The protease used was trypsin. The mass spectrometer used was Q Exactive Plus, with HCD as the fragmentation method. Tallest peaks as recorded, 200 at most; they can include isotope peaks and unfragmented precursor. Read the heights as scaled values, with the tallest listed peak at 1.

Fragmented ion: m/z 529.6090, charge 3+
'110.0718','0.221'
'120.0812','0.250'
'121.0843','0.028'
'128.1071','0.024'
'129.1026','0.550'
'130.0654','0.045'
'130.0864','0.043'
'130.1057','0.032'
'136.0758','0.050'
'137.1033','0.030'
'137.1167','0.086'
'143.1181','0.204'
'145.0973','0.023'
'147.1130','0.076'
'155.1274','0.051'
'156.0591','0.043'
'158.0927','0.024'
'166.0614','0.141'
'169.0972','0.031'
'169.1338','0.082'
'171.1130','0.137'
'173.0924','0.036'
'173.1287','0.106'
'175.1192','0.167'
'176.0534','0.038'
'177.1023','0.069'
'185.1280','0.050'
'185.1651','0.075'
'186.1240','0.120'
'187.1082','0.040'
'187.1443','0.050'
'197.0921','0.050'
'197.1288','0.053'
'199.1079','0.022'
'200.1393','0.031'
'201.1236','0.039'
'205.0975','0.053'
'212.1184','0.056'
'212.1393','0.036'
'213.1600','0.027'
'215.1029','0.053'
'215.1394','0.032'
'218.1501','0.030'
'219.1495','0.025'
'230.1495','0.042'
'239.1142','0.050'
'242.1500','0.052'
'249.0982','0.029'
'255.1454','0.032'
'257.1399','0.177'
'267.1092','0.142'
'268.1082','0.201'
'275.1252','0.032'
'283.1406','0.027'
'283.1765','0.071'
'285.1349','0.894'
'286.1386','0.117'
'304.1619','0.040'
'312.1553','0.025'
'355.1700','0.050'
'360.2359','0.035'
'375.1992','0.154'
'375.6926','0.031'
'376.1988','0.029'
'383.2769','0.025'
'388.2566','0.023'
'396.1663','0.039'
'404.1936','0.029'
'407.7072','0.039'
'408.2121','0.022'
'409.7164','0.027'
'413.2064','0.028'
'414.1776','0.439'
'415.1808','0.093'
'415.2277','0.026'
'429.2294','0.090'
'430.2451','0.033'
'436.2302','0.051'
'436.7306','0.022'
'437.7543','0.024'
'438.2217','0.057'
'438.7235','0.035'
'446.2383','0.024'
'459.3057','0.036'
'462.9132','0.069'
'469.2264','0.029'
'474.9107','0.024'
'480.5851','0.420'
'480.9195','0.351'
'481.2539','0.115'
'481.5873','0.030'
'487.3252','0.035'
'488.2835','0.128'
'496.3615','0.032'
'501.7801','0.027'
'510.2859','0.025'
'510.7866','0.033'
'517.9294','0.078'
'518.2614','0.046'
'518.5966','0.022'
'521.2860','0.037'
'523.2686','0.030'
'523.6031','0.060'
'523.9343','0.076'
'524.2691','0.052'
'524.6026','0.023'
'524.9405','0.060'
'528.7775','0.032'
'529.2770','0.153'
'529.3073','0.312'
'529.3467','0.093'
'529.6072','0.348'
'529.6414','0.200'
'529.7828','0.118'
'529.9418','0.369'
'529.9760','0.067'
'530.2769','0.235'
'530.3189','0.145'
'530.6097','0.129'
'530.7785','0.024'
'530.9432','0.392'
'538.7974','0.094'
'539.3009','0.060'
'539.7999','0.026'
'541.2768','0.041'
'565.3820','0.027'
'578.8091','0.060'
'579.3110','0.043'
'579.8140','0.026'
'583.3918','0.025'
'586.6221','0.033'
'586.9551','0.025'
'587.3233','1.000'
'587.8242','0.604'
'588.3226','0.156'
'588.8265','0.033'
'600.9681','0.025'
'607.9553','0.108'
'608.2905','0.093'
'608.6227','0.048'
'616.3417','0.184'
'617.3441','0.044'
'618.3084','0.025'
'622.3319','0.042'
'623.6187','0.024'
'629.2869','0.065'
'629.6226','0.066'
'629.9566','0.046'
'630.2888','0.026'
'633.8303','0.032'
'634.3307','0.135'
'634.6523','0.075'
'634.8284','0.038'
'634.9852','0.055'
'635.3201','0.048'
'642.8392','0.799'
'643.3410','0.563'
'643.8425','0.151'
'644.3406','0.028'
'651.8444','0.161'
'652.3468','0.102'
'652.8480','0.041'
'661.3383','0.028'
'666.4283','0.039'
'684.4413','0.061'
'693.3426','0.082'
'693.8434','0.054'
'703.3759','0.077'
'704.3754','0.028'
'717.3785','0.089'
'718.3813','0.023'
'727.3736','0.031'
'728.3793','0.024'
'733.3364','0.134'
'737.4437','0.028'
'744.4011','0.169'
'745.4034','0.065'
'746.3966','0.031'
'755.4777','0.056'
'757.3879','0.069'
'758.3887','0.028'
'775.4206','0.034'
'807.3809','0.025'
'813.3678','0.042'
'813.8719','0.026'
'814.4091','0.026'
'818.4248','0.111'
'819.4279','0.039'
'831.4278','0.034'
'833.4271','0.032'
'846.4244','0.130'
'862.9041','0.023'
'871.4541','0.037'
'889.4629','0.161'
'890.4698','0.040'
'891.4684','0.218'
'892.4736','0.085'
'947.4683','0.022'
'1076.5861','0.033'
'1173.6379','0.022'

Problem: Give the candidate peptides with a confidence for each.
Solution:
  FHEPGKFQQLAER (confident)

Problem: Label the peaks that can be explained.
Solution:
587.3233	y10++
285.1349	b2+
642.8392	y11-H2O++
587.8242	y10++ isotope
643.3410	y11-H2O++ isotope
414.1776	b3+
480.5851	y12+++
529.9418	parent+++ isotope
480.9195	y12+++ isotope
529.6072	parent+++
120.0812	immonium F
530.2769	parent+++ 2nd isotope
110.0718	immonium H
891.4684	y7+
616.3417	y5+
257.1399	a2+
744.4011	y6+
175.1192	y1+
651.8444	y11++
588.3226	y10++ 2nd isotope
375.1992	y3+
643.8425	y11-H2O++ 2nd isotope
267.1092	internal HE
530.6097	parent+++ 3rd isotope
488.2835	y4+
186.1240	internal GK
286.1386	b2+ isotope
481.2539	y12+++ 2nd isotope
652.3468	y11++ isotope
538.7974	y9++
415.1808	b3+ isotope
892.4736	y7+ isotope
523.9343	parent-NH3+++
283.1765	internal PGK
745.4034	y6+ isotope
539.3009	y9++ isotope
523.6031	parent-H2O+++
578.8091	y10-NH3++
524.2691	parent-NH3+++ isotope
242.1500	internal QL
185.1280	internal LA
239.1142	internal HE-CO
617.3441	y5+ isotope
579.3110	y10-NH3++ isotope
652.8480	y11++ 2nd isotope
304.1619	y2+
396.1663	b3-H2O+
430.2451	internal PGKF
1076.5861	y9+
588.8265	y10++ 3rd isotope
727.3736	y6-NH3+
481.5873	y12+++ 3rd isotope
404.1936	internal FQQ
376.1988	y3+ isotope
249.0982	internal HE-H2O
644.3406	y11-H2O++ 3rd isotope
121.0843	immonium F isotope
413.2064	b7-H2O++
579.8140	y10-NH3++ 2nd isotope
539.7999	y9++ 2nd isotope
510.2859	y8++
728.3793	y6-NH3+ isotope
158.0927	y1-NH3+
446.2383	y7++
524.6026	parent-NH3+++ 2nd isotope
1173.6379	y10+